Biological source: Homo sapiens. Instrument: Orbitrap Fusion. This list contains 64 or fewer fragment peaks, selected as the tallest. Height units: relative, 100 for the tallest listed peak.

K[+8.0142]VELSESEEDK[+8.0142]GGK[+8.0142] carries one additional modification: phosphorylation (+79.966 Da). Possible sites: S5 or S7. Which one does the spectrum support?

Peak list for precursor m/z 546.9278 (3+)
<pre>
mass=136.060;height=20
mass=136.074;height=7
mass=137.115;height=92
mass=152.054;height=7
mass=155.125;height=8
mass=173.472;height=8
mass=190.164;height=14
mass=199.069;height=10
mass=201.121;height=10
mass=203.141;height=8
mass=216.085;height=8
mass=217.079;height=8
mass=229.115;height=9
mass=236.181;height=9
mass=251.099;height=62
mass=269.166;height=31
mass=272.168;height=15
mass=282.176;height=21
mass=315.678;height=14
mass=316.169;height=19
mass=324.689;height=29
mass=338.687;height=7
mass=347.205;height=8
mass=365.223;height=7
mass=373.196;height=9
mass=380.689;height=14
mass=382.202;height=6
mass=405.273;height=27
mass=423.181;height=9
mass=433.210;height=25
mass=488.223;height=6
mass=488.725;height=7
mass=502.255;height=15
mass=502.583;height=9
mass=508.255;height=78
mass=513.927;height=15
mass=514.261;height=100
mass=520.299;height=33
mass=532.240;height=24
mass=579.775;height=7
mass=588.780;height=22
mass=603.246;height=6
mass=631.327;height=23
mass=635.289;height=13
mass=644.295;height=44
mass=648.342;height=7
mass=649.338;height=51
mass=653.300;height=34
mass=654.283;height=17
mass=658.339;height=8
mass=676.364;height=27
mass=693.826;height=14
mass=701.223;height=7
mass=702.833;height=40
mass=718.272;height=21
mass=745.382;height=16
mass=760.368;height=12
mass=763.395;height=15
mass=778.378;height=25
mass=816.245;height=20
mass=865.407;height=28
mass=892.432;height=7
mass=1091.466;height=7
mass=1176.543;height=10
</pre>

Take y8 2+ at 433.210 and y8 at 865.407: this evidence fits S5 and not S7. The site turns out to be S5: K[+8.0142]VELS[+79.9663]ESEEDK[+8.0142]GGK[+8.0142].

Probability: 98%
Interpreted peaks:
ion	m/z
y1 +K[+8.0142]	155.13
y3 +GG	269.17
y4 +K[+8.0142]	405.27
y4 2+	203.14
y5 +D	520.30
y6 +E	649.34
y7 +E	778.38
y8 +S	865.41
y8 2+	433.21
b2 +K[+8.0142]V	236.18
b3 +E	365.22
y1-H2O	137.12
y6-H2O	631.33
y6-H2O 2+	316.17
y7-H2O	760.37
y7-H2O 2+	380.69
y9-H2O 2+	488.73
y10-H3PO4 2+	532.24
y11-H3PO4	1176.54
y11-H3PO4 2+	588.78
y12-H3PO4 2+	653.30
y13-H3PO4 2+	702.83
b6-H3PO4	676.36
b6-H3PO4 2+	338.69
b7-H3PO4	763.40
b7-H3PO4 2+	382.20
b8-H3PO4	892.43
b13-H3PO4 2+	693.83
parent-H3PO4 3+	514.26
int(ES-H2O)	199.07
int(VE-CO)	201.12
int(ES)	217.08
int(VE)	229.12